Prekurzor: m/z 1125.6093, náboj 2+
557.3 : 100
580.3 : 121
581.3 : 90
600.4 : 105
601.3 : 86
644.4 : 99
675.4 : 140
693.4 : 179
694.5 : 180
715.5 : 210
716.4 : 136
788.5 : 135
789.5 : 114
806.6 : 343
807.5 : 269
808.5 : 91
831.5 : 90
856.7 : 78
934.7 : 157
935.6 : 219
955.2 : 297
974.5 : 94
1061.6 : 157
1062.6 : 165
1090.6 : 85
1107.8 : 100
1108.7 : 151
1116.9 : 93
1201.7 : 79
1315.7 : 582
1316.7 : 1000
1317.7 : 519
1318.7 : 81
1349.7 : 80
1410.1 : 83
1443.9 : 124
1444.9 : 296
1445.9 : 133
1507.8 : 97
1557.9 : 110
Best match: none found

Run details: Taxonomy: Cutibacterium granulosum DSM 20700. The digesting enzyme was trypsin. These are CID spectra acquired on Orbitrap Fusion Lumos. Fragment tolerance: 0.5 m/z.